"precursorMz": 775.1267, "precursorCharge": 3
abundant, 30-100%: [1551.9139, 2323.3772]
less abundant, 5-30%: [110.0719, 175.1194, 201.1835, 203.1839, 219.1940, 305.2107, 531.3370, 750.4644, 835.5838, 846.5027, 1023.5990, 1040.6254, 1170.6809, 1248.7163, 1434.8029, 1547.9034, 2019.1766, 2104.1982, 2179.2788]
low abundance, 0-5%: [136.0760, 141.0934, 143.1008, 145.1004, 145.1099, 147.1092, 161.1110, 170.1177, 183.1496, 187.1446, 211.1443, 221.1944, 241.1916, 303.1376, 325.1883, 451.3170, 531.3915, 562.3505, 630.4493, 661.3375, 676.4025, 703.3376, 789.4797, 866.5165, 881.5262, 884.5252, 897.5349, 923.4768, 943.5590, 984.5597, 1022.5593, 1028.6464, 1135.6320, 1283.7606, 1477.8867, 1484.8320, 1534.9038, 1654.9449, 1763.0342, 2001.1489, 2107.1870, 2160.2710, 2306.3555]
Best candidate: K(+304.21)EGGLGPLNIPLLADVTRR
Chance of being right: 85%
Alternative assignments: (+304.21)-KEGGLGPLNIPLLADVTRR (10%)
PTMs: an iTRAQ 8-plex tag on K1; Molecular formula: C96[13C]7H179N30[15N]O29; Calculated mass: 2322.3690 Da; Precursor mass error: -4.6 ppm; Backbone bonds with an ion: 9 of 18; Order not fixed by the main ion series: K1-E2, L8-N9, P11-D15, V16-R18
Fragment assignments, taking the likeliest candidate: parent at 2323.3772 | y9 at 1040.6254 | b6 at 846.5027 | y1 at 175.1194 | y4 at 531.3370 | y9-17 at 1023.5990 | intact tag at 305.2107 | b9 at 1170.6809 | b4 at 676.4025 | y14 at 1534.9038 | b5 at 789.4797 | b10 at 1283.7606 | b7 at 943.5590 | y13 at 1477.8867 | y17(2+) at 881.5262 | b2 at 562.3505

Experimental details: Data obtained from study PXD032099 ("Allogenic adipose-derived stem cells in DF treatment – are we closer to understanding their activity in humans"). The sample was sourced from Homo sapiens. Experimental condition: material: wound scraping; clinical group: neuropathic diabetic foot ulcer. The enzyme used for digestion was trypsin. Mass spectrometer: Q Exactive. Where isotope peaks gave a fragment's charge, it was converted to its singly charged m/z.